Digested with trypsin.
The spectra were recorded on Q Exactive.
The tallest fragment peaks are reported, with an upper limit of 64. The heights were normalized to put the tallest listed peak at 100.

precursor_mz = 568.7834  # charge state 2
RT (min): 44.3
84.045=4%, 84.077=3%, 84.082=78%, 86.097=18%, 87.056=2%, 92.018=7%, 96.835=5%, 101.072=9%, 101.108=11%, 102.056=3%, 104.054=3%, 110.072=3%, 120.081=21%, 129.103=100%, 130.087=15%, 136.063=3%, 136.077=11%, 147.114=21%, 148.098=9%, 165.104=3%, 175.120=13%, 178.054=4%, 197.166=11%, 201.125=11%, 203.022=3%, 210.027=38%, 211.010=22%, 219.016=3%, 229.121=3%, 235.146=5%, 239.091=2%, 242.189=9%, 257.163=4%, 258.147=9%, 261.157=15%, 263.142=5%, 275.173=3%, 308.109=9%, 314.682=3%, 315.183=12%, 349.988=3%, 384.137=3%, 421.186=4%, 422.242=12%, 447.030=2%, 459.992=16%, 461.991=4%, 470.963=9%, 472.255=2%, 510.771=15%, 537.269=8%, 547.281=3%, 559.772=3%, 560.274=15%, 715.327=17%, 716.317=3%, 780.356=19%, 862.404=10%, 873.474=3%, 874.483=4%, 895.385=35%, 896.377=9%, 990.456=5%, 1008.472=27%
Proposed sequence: KLDGGEDFQK (confidence 0.99)
Mods: none | Calculated mass: 1135.5510 Da | Matched intensity: 61% | Backbone bonds with an ion: 7 of 9 | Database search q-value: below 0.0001 | Precursor neutral mass: 1135.552 Da
Assigned peaks: {"y1": 147.114, "y2": 275.173, "y3": 422.242, "y4": 537.269, "y7": 780.356, "y8": 895.385, "y9": 1008.472, "b2": 242.189, "b7": 715.327, "b8": 862.404, "b9": 990.456, "y1-H2O": 129.103, "y1-NH3": 130.087, "y2-H2O": 257.163, "y2-NH3": 258.147, "a1": 101.108, "p-NH3++": 560.274, "imm. E-H2O": 84.045, "imm. K-NH3": 84.082, "imm. L/I": 86.097, "imm. Q": 101.072, "imm. E": 102.056, "imm. F": 120.081}